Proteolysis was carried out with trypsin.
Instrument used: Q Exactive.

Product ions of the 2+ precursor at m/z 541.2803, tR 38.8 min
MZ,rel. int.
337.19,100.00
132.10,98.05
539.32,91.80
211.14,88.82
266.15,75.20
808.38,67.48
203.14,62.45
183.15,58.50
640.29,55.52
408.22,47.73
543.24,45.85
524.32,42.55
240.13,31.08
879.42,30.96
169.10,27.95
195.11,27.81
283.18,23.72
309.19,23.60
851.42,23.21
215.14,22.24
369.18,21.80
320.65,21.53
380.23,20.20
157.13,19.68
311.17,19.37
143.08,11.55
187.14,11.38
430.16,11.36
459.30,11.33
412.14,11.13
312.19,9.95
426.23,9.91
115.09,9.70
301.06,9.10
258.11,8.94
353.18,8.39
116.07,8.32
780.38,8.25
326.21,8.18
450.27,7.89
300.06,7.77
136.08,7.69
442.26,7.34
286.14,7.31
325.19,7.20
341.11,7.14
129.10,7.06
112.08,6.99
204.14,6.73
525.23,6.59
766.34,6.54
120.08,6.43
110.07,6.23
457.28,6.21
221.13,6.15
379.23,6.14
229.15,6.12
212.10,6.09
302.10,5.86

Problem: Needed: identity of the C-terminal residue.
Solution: Leucine or isoleucine, i.e. L/I.

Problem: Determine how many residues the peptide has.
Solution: 12 residues in total.

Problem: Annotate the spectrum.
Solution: 132.10: y1+ | 203.14: y2+ | 442.26: y5+ | 539.32: y6+ | 286.14: b3+ | 543.24: b6+ | 640.29: b7+ | 808.38: b9+ | 879.42: b10+ | 525.23: b6-H2O+ | 780.38: a9+ | 851.42: a10+ | 240.13: int(PAA) | 258.11: int(EGA) | 266.15: int(APP) | 302.10: int(GDE) | 311.17: int(PAAA) | 337.19: int(APPA) | 408.22: int(PPAAA)

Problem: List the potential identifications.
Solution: IGDEGAPPAAAL
Estimated confidence: confident

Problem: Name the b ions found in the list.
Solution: b3, b6, b7, b9 and b10.

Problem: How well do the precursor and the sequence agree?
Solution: The theoretical value, m/z 541.2798, yields a relative error of +0.8 ppm.